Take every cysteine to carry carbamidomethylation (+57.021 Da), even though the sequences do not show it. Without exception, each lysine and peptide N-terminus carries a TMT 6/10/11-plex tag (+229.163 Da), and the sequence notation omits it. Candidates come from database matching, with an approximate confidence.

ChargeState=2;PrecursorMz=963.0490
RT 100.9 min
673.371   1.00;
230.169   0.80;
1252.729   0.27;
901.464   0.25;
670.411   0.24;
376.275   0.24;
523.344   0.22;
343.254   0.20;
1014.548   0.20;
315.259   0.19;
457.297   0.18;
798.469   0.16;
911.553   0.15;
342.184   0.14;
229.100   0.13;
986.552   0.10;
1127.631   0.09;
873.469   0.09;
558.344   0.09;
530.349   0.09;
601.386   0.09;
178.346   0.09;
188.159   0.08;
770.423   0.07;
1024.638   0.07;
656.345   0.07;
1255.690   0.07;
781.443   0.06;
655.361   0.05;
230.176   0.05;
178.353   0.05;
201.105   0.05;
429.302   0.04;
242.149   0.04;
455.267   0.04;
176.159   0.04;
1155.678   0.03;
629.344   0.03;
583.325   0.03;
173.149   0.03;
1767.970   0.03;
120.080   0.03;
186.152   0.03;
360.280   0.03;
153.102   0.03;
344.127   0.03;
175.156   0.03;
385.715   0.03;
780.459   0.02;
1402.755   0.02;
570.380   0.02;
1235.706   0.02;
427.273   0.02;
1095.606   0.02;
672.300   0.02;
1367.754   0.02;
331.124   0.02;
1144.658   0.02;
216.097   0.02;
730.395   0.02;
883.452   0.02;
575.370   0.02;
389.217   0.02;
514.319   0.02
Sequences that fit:
- LNTDPMLLQFFK 99%
Chemical formula: C85[13C]8H147N17[15N]2O22S | Theoretical neutral mass: 1924.0898 Da | Precursor mass error: -3.3 ppm | Intensity explained: 88% | Residues the ladder does not order: none
What each peak is:
673.371   1.00 b(4);
230.169   0.80 tag ion;
1252.729   0.27 y(8);
901.464   0.25 b(6);
670.411   0.24 y(3);
376.275   0.24 y(1);
523.344   0.22 y(2);
343.254   0.20 b(1);
1014.548   0.20 b(7);
315.259   0.19 a(1);
457.297   0.18 b(2);
798.469   0.16 y(4);
911.553   0.15 y(5);
342.184   0.14 internal-PML;
229.100   0.13 internal-PM;
986.552   0.10 a(7);
1127.631   0.09 b(8);
873.469   0.09 a(6);
558.344   0.09 b(3);
530.349   0.09 a(3);
601.386   0.09 unassigned;
178.346   0.09 unassigned;
188.159   0.08 unassigned;
770.423   0.07 b(5);
1024.638   0.07 y(6);
656.345   0.07 b(4)-NH3;
1255.690   0.07 b(9);
781.443   0.06 y(4)-NH3;
655.361   0.05 b(4)-H2O;
230.176   0.05 unassigned;
178.353   0.05 unassigned;
201.105   0.05 internal-PM-CO;
429.302   0.04 a(2);
242.149   0.04 internal-LQ;
455.267   0.04 internal-PMLL;
176.159   0.04 unassigned;
1155.678   0.03 y(7);
629.344   0.03 unassigned;
583.325   0.03 internal-PMLLQ;
173.149   0.03 unassigned;
1767.970   0.03 unassigned;
120.080   0.03 imm. F;
186.152   0.03 unassigned;
360.280   0.03 unassigned;
153.102   0.03 unassigned;
344.127   0.03 internal-DPM;
175.156   0.03 unassigned;
385.715   0.03 unassigned;
780.459   0.02 y(4)-H2O;
1402.755   0.02 b(10);
570.380   0.02 unassigned;
1235.706   0.02 y(8)-NH3;
427.273   0.02 unassigned;
1095.606   0.02 unassigned;
672.300   0.02 unassigned;
1367.754   0.02 y(9);
331.124   0.02 internal-NTD;
1144.658   0.02 unassigned;
216.097   0.02 internal-NT;
730.395   0.02 internal-PMLLQF;
883.452   0.02 b(6)-H2O;
575.370   0.02 unassigned;
389.217   0.02 internal-LQF;
514.319   0.02 unassigned

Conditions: Organisms in this study: Homo sapiens and Mus musculus. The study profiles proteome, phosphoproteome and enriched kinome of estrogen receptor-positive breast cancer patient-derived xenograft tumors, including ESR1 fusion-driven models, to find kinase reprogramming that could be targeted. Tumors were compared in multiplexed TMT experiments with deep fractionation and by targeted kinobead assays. Sample details: material: patient-derived xenograft tumor; clinical group: ER-positive breast cancer; fraction: 05. Proteins were cut into peptides with trypsin. Instrument: LTQ Orbitrap, HCD.